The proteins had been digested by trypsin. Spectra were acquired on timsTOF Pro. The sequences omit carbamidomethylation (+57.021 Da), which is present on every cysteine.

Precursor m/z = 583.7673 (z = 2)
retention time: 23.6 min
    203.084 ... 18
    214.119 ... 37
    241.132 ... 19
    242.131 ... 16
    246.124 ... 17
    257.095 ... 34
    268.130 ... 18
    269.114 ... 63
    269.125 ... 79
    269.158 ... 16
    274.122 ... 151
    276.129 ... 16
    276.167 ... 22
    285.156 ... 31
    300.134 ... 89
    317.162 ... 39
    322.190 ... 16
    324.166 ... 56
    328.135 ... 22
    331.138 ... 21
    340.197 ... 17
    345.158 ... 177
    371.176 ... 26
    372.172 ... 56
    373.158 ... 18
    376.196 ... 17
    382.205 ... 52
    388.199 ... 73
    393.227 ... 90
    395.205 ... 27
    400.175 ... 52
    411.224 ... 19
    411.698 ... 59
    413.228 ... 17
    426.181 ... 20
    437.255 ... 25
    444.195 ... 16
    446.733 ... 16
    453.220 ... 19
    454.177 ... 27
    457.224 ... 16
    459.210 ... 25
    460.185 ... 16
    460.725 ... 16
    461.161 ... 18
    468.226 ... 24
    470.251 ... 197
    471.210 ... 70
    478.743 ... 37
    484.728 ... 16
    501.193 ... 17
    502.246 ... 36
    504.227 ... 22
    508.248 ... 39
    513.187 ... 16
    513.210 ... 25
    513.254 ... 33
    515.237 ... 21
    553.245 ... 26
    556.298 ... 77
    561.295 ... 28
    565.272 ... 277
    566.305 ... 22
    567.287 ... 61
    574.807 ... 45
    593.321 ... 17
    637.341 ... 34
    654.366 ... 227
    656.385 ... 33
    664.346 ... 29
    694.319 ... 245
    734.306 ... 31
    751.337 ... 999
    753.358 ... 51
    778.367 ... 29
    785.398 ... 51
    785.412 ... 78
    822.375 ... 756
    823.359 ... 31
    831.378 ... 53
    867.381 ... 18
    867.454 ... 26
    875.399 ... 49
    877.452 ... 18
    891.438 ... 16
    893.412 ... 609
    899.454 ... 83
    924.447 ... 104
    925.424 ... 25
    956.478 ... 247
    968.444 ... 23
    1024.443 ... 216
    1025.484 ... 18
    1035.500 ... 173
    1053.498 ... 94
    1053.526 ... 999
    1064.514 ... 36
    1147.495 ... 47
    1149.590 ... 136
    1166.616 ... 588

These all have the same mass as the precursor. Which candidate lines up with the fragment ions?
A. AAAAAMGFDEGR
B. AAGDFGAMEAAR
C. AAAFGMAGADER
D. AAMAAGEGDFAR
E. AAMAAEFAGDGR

(D)

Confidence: confident, 99%
Assignments:
int(AM) 203.084
a3 246.124
b3 274.122
a4 317.162
b4 345.158
y3-NH3 376.196
y3 393.227
y8++ 411.698
y4 508.248
y5 565.272
y6 694.319
y7-NH3 734.306
y7 751.337
y8 822.375
y9-H2O 875.399
y9 893.412
y10 1024.443
Further peaks fit a co-eluting peptide: LPGNMAIGHTR [z=2] - y2 276.167, y3 413.228, y6 654.366, y7 785.412, y8 899.454, y9 956.478, y10 1053.526